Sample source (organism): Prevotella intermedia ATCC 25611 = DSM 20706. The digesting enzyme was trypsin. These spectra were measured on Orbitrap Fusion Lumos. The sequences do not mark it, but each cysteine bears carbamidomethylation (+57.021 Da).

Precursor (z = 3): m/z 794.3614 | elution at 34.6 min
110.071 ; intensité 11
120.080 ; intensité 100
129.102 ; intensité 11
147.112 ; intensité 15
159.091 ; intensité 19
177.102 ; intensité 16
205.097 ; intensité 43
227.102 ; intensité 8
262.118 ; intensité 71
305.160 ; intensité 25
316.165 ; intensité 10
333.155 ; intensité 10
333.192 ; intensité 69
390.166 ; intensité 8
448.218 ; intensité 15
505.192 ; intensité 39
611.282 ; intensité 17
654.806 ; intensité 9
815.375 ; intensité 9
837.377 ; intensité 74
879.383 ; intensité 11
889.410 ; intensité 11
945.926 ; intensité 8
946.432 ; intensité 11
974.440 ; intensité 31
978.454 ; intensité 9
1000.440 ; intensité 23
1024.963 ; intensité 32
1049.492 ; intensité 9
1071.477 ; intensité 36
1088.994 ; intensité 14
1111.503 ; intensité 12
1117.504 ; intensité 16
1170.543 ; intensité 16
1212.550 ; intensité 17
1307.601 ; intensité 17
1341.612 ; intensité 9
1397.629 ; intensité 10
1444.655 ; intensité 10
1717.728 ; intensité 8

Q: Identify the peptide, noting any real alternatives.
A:
1. FGGATGNFNAHHVAYPEYDWK	99%

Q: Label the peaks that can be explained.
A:
110.071	immonium H
120.080	immonium F
129.102	y1-H2O
147.112	y1
159.091	immonium W
177.102	a2
205.097	b2
227.102	internal PE
262.118	b3
305.160	a4
316.165	y2-NH3
333.155	b4
333.192	y2
390.166	internal YPE
448.218	y3
505.192	internal PEYD
611.282	y4
815.375	y13++
837.377	y6
945.926	y15++
946.432	y15++ iso1
974.440	y16++
1000.440	y7
1071.477	y8
1088.994	y19++
1117.504	y20++
1170.543	y9
1307.601	y10
1444.655	y11

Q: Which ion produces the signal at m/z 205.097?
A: Assignment for m/z 205.097: b2, i.e. the first 2 residues (FG), charge 1+.

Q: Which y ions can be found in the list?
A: y1, y2, y3, y4, y6, y7, y8, y9, y10, y11, y13, y15, y16, y19 and y20.

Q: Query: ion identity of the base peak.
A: The peak at m/z 120.080 is assigned to immonium F, which represents the immonium ion of phenylalanine.